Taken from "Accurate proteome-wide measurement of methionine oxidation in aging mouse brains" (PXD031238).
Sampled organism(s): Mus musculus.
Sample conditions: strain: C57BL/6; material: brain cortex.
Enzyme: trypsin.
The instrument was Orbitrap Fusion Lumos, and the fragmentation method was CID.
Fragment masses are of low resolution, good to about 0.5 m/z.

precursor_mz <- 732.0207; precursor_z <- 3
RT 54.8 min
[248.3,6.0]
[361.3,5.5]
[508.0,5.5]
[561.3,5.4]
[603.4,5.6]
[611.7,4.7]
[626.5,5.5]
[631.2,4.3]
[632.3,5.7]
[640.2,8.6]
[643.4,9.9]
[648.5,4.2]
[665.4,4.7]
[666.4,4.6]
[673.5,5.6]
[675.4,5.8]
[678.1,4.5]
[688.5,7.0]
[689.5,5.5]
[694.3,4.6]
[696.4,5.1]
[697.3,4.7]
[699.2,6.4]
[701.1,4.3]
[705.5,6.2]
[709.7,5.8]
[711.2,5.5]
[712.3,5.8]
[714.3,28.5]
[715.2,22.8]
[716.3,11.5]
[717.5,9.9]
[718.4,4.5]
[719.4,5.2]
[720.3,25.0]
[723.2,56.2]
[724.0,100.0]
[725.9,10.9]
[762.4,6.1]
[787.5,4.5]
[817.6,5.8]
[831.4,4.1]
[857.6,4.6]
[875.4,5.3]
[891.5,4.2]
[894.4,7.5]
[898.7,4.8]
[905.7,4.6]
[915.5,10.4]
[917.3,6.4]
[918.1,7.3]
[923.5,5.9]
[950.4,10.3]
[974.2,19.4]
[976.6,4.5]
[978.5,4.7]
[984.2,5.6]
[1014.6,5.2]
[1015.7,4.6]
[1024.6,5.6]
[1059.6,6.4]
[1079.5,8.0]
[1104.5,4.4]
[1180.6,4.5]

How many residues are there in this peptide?
20 residues in total.

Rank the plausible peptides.
IQSEAWSLVDSSENSEAITK (confident)

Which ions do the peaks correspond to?
* 248.3 = y2
* 361.3 = y3
* 561.3 = y5
* 640.2 = y12(2+)
* 643.4 = b12-H2O(2+)
* 648.5 = y6
* 762.4 = y7
* 891.5 = y8
* 915.5 = b8
* 974.2 = b18(2+)
* 978.5 = y9
* 1014.6 = b9
* 1024.6 = b19(2+)
* 1180.6 = y11

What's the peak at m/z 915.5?
The ion at m/z 915.5 is b8, corresponding to the first 8 residues (IQSEAWSL), charge 1+.

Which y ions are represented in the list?
y2, y3, y5, y6, y7, y8, y9, y11 and y12.

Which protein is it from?
Aftiphilin (Aftph, Q80WT5), residues 330 to 349.